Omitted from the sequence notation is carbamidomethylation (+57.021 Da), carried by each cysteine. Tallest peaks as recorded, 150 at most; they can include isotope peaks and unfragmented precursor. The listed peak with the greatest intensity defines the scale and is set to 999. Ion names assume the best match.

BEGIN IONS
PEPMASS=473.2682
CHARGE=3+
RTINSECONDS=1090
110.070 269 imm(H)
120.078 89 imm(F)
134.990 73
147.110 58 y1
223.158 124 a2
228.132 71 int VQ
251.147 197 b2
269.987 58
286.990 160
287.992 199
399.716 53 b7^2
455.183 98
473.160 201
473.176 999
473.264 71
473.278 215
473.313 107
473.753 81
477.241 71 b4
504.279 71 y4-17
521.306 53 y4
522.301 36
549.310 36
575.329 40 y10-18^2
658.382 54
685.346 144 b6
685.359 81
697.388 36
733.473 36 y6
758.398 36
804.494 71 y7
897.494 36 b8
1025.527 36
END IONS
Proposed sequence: HLPEHAIVQFVK [99%]
Modifications: none; Elemental formula: C67H104N18O16; Backbone bonds with an ion: 7 of 11; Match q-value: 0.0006

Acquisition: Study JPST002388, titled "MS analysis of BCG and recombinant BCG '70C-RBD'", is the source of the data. Sample conditions: organism: Mycobacterium bovis BCG; medium: Sauton medium; extract: SDS-PAGE gel band, in-gel trypsin digest. For digestion, trypsin was used. Acquired on TripleTOF 5600.